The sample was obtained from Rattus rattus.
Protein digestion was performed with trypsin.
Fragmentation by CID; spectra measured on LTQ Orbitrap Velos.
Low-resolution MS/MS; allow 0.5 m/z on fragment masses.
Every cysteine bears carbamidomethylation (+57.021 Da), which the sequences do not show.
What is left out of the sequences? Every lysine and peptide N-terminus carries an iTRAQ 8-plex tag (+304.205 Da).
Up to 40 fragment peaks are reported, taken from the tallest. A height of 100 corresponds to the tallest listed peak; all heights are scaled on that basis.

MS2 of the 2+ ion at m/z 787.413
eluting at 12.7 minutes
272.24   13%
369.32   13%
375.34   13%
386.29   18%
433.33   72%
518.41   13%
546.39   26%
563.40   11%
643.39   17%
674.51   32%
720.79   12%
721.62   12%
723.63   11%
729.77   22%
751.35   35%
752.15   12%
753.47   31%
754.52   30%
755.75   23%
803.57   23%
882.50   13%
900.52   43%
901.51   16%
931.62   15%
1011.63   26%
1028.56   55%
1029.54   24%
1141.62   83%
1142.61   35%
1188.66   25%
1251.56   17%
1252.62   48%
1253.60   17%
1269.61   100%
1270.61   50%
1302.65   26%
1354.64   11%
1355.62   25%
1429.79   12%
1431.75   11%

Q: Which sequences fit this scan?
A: QLQEQQENPR (confidence 99%)

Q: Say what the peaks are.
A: y(2) +PR (272.24); y(3) +N (386.29); y(5) +QE (643.39); y(7) +EQ (900.52); y(8) +Q (1028.56); y(9) +L (1141.62); b(1) +Q (433.33); b(2) +L (546.39); b(3) +Q (674.51); b(4) +E (803.57); b(5) +Q (931.62); b(7) +QE (1188.66); b(8) +N (1302.65); y(3)-NH3 (369.32); y(7)-H2O (882.50); a(2) (518.41); y(7) isotope (901.51); y(8) isotope (1029.54); y(9) isotope (1142.61)

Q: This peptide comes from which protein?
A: Ecotropic viral integration site 5-like (Evi5l, A0A0G2K1A4, Rattus norvegicus), residues 458 to 467.